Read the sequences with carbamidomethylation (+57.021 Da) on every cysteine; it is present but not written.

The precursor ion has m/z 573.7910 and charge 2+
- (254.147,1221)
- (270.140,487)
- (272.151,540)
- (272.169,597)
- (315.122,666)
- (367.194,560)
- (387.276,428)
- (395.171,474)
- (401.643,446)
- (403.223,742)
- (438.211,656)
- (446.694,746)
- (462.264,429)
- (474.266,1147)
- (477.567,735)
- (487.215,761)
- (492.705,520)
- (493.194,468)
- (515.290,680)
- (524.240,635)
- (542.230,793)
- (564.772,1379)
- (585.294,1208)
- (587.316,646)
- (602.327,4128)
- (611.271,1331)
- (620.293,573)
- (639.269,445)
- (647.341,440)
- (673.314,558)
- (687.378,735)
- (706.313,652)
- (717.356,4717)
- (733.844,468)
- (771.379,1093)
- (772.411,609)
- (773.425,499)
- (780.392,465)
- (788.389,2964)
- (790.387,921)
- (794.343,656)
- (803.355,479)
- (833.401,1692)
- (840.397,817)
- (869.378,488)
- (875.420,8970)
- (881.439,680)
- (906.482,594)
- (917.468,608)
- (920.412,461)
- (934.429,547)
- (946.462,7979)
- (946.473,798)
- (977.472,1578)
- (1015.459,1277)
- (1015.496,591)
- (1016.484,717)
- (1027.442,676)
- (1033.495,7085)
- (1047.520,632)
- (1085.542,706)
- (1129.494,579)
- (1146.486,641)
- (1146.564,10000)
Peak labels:
ion	m/z
y3 +LDR	403.223
y4 +A	474.266
y5 +Q	602.327
y6 +D	717.356
y7 +A	788.389
y8 +S	875.420
y8 2+	438.211
y9 +A	946.462
y10 +S	1033.495
b7	673.314
y5-NH3	585.294
y10-H2O	1015.496
y10-NH3	1016.484
b3-H2O	254.147
b9-NH3	840.397
Putative peptide: ISASADQALDR (99%)
PTMs: none
Mass error: -0.2 ppm
Intensity explained: 50%
Cleavages seen: 8 of 10
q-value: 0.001
Species: Homo sapiens
Neutral mass: 1145.567 Da
Order not fixed by the main ion series: L9-R11

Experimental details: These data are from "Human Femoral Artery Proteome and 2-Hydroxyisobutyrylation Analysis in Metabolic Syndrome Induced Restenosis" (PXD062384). Source organism: Homo sapiens. The digest was prepared with trypsin. Instrument of acquisition: timsTOF Pro. Multiply charged fragments may be listed at their singly charged m/z, since the data were charge-deconvoluted.